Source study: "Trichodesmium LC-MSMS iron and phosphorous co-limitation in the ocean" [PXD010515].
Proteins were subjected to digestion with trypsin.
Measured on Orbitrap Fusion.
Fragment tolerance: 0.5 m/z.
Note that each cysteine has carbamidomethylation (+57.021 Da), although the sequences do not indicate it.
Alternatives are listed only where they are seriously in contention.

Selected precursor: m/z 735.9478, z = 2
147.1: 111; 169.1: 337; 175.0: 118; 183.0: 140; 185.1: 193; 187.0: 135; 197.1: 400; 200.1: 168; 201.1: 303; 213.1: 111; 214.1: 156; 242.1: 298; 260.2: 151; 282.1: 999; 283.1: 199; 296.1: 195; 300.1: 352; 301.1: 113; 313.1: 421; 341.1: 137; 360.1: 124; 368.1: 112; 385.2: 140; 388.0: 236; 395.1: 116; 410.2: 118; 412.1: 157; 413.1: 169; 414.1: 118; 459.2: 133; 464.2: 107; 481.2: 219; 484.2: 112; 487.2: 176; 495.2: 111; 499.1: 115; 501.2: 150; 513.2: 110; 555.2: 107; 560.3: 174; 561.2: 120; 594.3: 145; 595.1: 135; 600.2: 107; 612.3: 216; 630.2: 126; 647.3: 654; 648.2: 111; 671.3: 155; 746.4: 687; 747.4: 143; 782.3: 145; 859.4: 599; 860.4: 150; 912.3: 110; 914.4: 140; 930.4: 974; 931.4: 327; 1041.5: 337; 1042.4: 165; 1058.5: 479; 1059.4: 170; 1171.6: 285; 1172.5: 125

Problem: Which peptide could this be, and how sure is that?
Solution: LSVIQAIVSSNVLK
How sure: secure, 99%

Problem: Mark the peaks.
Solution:
y1 147.1
b2-H2O 183.0
b2 201.1
y2-H2O 242.1
y2 260.2
b3-H2O 282.1
b3 300.1
y3-H2O 341.1
a4 385.2
b4-H2O 395.1
b4 413.1
a5 513.2
y5 560.3
b6-H2O 594.3
b6 612.3
y6 647.3
y6 iso1 648.2
y7 746.4
y7 iso1 747.4
y8 859.4
y8 iso1 860.4
y9 930.4
y9 iso1 931.4
y10 1058.5
y10 iso1 1059.4
y11 1171.6
y11 iso1 1172.5

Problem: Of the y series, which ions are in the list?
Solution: y1, y2, y5, y6, y7, y8, y9, y10 and y11.

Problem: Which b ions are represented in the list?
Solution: b2, b3, b4 and b6.

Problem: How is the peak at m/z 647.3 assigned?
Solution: Ion y6 is the peak at m/z 647.3: the last 6 residues (SSNVLK), charge 1+.